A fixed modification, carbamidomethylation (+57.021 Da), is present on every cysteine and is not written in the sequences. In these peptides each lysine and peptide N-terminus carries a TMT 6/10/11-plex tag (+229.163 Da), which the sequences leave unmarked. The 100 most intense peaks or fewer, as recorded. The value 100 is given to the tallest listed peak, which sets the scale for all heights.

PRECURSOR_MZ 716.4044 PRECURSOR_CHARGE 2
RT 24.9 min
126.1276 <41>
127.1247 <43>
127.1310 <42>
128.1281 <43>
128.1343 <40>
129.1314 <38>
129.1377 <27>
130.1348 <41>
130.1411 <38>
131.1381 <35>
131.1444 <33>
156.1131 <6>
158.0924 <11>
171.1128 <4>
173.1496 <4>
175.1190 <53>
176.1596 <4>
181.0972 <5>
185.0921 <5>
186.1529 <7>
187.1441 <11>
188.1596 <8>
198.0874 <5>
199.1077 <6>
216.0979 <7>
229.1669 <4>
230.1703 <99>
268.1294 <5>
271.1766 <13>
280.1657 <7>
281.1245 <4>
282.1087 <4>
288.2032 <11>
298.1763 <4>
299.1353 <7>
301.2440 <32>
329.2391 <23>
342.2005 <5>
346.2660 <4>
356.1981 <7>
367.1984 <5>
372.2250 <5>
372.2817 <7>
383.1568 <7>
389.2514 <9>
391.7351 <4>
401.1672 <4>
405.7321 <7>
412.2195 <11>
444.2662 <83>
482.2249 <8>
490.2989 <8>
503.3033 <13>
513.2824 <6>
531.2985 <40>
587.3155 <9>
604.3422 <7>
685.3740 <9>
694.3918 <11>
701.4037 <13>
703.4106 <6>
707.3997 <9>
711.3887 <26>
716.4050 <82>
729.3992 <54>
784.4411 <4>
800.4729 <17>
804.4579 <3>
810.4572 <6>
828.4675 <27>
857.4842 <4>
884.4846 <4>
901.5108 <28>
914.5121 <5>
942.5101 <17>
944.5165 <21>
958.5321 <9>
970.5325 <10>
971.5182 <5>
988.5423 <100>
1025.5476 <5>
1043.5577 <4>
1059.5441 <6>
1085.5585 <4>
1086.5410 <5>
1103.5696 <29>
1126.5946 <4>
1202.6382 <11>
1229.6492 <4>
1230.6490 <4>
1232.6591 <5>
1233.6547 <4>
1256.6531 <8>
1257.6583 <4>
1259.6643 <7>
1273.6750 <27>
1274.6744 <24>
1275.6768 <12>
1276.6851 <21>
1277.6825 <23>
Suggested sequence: VDSPTVNTTLR [99%]
Molecular formula: C58[13C]4H107N16[15N]O21
Theoretical neutral mass: 1430.7932 Da
Error: +0.7 ppm
Share of listed intensity explained: 80%
Bond coverage: 10 of 10
Taxon: Rattus norvegicus
Neutral mass: 1430.794 Da
Residues whose order the peaks leave open: none
Fragment ions: 988.5423 (y9) | 230.1703 (cleaved tag) | 444.2662 (b2) | 716.4050 (precursor^2+) | 729.3992 (b5) | 175.1190 (y1) | 128.1281 (reporter ion) | 127.1247 (reporter ion) | 127.1310 (reporter ion) | 126.1276 (reporter ion) | 130.1348 (reporter ion) | 531.2985 (b3) | 128.1343 (reporter ion) | 129.1314 (reporter ion) | 130.1411 (reporter ion) | 131.1381 (reporter ion) | 131.1444 (reporter ion) | 301.2440 (a1) | 1103.5696 (y10) | 901.5108 (y8) | 129.1377 (reporter ion) | 828.4675 (b6) | 711.3887 (b5-H2O) | 329.2391 (b1) | 942.5101 (b7) | 800.4729 (a6) | 503.3033 (a3) | 271.1766 (y2-NH3) | 701.4037 (a5) | 158.0924 (y1-NH3) | 288.2032 (y2) | 412.2195 (int PTVN) | 970.5325 (y9-H2O) | 587.3155 (y5-NH3) | 389.2514 (y3) | 707.3997 (precursor-H2O^2+) | 490.2989 (y4) | 604.3422 (y5) | 216.0979 (int NT) | 280.1657 (int PTV-H2O) | 810.4572 (b6-H2O) | 513.2824 (b3-H2O) | 703.4106 (y6) | 199.1077 (int PT) | 198.0874 (int NT-H2O) | 185.0921 (int SP) | 181.0972 (int PT-H2O) | 1086.5410 (y10-NH3) | 971.5182 (y9-NH3) | 372.2250 (y3-NH3) | 1025.5476 (b8-H2O) | 914.5121 (a7) | 298.1763 (int PTV) | 1043.5577 (b8) | 1126.5946 (b9-H2O) | 884.4846 (y8-NH3) | 401.1672 (int DSPT) | 171.1128 (int PT-CO) | 1085.5585 (y10-H2O) | 804.4579 (y7)

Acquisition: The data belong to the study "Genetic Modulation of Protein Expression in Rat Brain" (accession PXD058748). Source organism: Rattus norvegicus. The sample was digested using trypsin. Setup: Orbitrap Fusion, HCD.